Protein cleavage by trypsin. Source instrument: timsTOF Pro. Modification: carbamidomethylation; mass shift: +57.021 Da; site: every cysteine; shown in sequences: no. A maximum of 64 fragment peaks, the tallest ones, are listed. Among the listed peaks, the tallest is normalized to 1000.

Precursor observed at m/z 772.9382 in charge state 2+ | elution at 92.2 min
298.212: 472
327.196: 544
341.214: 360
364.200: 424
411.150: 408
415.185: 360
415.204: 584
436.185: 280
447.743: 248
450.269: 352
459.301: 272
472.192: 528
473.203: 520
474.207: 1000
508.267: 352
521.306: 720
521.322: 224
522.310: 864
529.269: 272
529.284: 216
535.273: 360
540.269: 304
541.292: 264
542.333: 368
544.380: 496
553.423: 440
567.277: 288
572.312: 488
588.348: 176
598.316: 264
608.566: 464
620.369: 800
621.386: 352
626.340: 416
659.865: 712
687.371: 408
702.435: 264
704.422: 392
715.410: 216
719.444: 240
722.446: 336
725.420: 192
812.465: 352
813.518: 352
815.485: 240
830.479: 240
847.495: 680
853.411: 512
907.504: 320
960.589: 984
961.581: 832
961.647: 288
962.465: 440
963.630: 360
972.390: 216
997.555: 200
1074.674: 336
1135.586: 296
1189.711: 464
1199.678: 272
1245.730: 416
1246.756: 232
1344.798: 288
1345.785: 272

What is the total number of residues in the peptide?
Residues: 14.

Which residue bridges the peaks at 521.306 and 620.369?
Gap of 99.063 observed, consistent with residue mass 99.068 for valine (V).

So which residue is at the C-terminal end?
Lysine, i.e. K.

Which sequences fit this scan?
* AEVGDILQVVFLNK, 99%

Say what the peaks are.
y8 (960.59), y5 (620.37), y4 (521.31), y7 (847.50), y11 (1245.73), b9-H2O (907.50), b6-H2O (567.28), y12 (1344.80), y6 (719.44), y7-NH3 (830.48)